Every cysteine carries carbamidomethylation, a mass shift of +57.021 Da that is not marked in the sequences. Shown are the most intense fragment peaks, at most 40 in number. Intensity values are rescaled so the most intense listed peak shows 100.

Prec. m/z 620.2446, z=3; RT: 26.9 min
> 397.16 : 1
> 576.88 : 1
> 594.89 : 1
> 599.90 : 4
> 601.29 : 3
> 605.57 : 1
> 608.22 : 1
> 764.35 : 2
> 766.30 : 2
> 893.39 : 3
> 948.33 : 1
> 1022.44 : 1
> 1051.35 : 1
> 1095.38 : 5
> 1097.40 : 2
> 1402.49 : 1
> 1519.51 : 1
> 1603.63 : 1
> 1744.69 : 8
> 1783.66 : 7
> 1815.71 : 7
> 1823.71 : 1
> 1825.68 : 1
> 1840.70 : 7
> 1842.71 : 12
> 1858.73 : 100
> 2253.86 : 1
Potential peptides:
- NPQEITTEEYGSFYK with an iron(III) ion in place of three protons (+52.911 Da) (unlocalised) (40%)
- anything else (60%)
Neutral mass: 1857.712 Da
Interpreted peaks: {"y5": 601.29, "y6": 764.35, "y7": 893.39, "y8": 1022.44, "y14": 1744.69, "b9": 1095.38, "b12": 1402.49, "b8-H2O": 948.33, "prec": 1858.73}

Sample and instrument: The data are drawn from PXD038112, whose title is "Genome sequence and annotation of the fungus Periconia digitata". Biological source: Periconia digitata. Recorded for this sample: strain: Y3 (CNCM I-4278); material: mycelium. The proteins were cleaved with trypsin. Spectra were acquired on timsTOF Pro.